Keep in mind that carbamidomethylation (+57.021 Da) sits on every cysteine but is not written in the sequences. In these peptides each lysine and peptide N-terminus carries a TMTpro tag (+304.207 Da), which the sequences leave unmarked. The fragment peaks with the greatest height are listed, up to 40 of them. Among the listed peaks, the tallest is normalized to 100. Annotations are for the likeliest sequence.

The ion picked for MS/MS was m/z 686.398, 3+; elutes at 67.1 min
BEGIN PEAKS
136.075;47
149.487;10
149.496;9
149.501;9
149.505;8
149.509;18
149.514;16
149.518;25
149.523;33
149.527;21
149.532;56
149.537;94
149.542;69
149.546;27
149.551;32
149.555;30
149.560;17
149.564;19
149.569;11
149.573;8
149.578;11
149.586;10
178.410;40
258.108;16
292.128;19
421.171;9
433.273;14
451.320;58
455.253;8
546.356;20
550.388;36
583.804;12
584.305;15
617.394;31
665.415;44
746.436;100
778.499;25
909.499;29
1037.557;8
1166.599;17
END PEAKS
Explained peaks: 451.320 y1 +K; 550.388 y2 +V; 665.415 y3 +D; 778.499 y4 +L; 433.273 b1 +Q; 546.356 b2 +L; 617.394 b3 +A; 746.436 b4 +E; 909.499 b5 +Y; 1037.557 b6 +Q; 1166.599 b7 +E; 421.171 internal-EYQ; 136.075 Y immonium
Candidates:
1. QLAEYQELLDVK - 99%
Modified residues: only the fixed ones | Molecular formula: C81[13C]14H155N17[15N]4O28 | Calculated mass: 2056.1702 Da | Explained intensity: 40% | Backbone bonds with an ion: 11 of 11 | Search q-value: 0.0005 | Protein match: Lamin-B2 (LMNB2, Q03252) | Residues: 370-381 | Species: Homo sapiens | Measured neutral mass: 2056.172 Da | Peptide ends: one end was not made by the enzyme | Residues the ladder does not order: none

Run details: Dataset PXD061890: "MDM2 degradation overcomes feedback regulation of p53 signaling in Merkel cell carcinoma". The sample was sourced from Homo sapiens. The protease used was trypsin. Instrument: Orbitrap Fusion Lumos, HCD.